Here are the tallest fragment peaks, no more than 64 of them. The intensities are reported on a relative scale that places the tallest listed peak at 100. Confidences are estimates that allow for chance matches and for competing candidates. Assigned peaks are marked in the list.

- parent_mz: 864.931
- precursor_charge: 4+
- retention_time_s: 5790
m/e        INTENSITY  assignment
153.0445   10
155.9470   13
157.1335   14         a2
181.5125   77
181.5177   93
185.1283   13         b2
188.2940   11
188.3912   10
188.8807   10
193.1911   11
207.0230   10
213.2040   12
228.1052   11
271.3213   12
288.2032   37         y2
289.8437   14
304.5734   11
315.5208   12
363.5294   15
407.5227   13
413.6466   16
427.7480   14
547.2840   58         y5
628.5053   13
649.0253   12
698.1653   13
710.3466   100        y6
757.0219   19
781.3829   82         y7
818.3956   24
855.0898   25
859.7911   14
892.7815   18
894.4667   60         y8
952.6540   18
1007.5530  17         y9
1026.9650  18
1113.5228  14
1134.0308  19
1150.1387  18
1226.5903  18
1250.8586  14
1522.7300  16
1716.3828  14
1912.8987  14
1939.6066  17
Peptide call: AIAAAEDALQDSADSAVHAVEETLALLAYGSDLR
Match probability: 60%
Lower-ranked matches: n/a
Observed mass: 3455.695 Da

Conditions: The biological source of the sample is Chlamydomonas reinhardtii. Sample conditions: strain: CC-4422 (dhc1b-3, mt+); genotype: dhc1b-3 temperature-sensitive dynein-2 heavy chain mutant; material: cilia; treatment: 34 °C for 10 hours, in situ DSSO cross-linking; medium: Tris-acetate-phosphate (TAP); extract: DSSO cross-linked peptides, size exclusion chromatography fraction; fraction: SEC B2. Cleavage enzyme: trypsin. Tandem mass spectra were obtained on Orbitrap Eclipse.